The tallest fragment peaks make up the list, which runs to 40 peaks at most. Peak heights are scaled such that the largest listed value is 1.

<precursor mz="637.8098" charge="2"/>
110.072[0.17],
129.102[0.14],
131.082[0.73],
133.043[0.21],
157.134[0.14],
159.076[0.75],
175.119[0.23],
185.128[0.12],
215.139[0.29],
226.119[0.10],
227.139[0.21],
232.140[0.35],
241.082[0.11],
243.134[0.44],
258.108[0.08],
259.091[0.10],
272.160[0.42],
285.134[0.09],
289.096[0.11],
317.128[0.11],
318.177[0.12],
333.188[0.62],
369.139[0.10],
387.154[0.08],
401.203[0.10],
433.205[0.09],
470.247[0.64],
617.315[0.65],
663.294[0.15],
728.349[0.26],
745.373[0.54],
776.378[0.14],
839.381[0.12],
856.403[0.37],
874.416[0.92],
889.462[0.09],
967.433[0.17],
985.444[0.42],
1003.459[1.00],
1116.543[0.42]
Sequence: SALEEQFHTGR (confidence 99%)
Chemical formula: C54H83N17O19
Monoisotopic mass: 1273.6051 Da
Mass error: -0.1 ppm
Explained intensity: 85%
Backbone bonds with an ion: 9 of 10
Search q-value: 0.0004
Peak identities: 1003.459 [y8] | 874.416 [y7] | 159.076 [b2] | 131.082 [a2] | 617.315 [y5] | 470.247 [y4] | 333.188 [y3] | 745.373 [y6] | 243.134 [int(LE)] | 1116.543 [y9] | 985.444 [y8-H2O] | 272.160 [b3] | 856.403 [y7-H2O] | 232.140 [y2] | 215.139 [int(LE-CO)] | 728.349 [y6-NH3] | 175.119 [y1] | 110.072 [imm(H)] | 157.134 [int(AL-CO)] | 185.128 [int(AL)] | 241.082 [int(EE-H2O)] | 369.139 [int(EEQ-H2O)] | 401.203 [b4] | 259.091 [int(EE)] | 285.134 [int(FH)] | 387.154 [int(EEQ)] | 258.108 [int(EQ)]

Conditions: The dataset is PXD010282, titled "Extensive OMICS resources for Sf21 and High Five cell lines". Organisms in this study: Spodoptera frugiperda and Trichoplusia ni. The sample: strain: Sf21; material: cells; extract: tryptic peptides, high pH reversed-phase prefractionated; method: MaxQuant Andromeda peak list, HCD FTMS. The proteins were cleaved with trypsin. The peak lists were processed by MaxQuant, which moves fragments of known charge to their 1+ m/z.